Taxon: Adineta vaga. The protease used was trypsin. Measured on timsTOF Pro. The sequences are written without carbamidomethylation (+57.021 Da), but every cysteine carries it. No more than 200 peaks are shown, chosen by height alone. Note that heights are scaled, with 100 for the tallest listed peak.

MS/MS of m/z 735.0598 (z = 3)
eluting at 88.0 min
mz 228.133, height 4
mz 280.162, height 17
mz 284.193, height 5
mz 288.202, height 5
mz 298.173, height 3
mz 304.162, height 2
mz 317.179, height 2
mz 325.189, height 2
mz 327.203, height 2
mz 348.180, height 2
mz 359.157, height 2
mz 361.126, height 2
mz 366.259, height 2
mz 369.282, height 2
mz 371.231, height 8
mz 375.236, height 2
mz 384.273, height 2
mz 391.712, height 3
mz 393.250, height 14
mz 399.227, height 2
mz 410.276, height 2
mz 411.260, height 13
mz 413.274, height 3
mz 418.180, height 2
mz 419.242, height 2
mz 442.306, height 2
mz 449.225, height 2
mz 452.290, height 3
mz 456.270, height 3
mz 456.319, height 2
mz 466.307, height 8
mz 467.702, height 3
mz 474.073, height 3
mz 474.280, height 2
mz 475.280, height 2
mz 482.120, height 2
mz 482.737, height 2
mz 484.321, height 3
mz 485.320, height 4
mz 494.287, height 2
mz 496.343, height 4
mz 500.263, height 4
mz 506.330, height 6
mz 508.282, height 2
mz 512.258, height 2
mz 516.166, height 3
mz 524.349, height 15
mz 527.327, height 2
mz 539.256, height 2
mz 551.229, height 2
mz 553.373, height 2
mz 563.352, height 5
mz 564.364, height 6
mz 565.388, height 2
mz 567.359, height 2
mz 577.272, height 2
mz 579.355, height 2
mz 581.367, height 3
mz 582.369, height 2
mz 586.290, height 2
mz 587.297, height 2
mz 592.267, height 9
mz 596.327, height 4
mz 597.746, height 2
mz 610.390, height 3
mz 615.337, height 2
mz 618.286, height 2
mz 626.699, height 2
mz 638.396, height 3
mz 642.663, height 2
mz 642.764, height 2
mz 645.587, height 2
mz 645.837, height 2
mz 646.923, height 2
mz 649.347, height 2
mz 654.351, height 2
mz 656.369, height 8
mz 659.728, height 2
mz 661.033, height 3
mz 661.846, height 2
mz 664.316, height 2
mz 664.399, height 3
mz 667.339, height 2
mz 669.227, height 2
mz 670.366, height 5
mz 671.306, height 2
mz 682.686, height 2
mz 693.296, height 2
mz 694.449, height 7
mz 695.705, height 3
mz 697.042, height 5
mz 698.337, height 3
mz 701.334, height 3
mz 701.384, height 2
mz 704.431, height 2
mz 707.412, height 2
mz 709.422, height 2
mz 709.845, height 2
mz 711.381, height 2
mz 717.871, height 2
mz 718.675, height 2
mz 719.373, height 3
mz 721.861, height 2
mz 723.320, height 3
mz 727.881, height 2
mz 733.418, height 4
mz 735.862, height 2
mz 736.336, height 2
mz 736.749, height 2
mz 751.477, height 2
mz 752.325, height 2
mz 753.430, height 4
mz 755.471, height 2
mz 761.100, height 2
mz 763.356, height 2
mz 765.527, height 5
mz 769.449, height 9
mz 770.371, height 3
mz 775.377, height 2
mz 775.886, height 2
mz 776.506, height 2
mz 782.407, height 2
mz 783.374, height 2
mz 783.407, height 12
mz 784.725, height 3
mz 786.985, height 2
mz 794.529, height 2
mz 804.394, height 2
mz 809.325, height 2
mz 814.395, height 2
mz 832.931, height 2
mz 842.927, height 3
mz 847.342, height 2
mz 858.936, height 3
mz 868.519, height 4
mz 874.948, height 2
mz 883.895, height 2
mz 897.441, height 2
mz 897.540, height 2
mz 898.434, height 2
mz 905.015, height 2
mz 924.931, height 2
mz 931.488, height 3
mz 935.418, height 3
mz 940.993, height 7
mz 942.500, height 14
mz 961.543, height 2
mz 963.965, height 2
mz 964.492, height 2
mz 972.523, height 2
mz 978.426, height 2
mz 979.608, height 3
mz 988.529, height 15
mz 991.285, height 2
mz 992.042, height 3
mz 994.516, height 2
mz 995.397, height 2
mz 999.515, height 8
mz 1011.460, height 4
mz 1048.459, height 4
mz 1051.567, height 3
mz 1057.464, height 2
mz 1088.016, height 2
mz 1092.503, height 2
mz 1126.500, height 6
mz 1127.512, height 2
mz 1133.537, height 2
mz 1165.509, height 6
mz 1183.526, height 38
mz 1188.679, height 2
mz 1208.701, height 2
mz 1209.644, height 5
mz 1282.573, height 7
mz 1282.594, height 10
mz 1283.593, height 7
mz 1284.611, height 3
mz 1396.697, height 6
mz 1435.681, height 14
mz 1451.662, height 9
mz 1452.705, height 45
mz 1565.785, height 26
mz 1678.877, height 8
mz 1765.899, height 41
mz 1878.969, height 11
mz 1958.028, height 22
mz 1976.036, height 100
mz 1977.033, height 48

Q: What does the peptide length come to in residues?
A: Residue count: 20.

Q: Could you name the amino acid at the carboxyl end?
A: Arginine, symbol R.

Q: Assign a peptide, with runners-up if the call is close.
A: NLPLSLIGLVGNDDNGHWLR (0.99)

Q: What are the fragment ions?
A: b2 228.133 | y2 288.202 | b3 325.189 | int GLVG 327.203 | int SLIG 371.231 | y6++ 391.712 | int LPLS 411.260 | y7++ 449.225 | y3-H2O 456.270 | y3 474.280 | b5-NH3 508.282 | int PLSLI 524.349 | int PLSLIG 581.367 | int PLSLIG isotope 582.369 | y10++ 592.267 | a6 610.390 | b6 638.396 | y19+++ 697.042 | y12++ 698.337 | b7 751.477 | y6 782.407 | y14++ 783.407 | y16-NH3++ 874.948 | y7 897.441 | y17-NH3++ 931.488 | y18++ 988.529 | y9 1126.500 | y9 isotope 1127.512 | y10-H2O 1165.509 | y10 1183.526 | y11 1282.594 | y11 isotope 1283.593 | y13-NH3 1435.681 | y13 1452.705 | y14 1565.785 | y15 1678.877 | y16 1765.899 | y17 1878.969 | y18-H2O 1958.028 | y18 1976.036 | y18 isotope 1977.033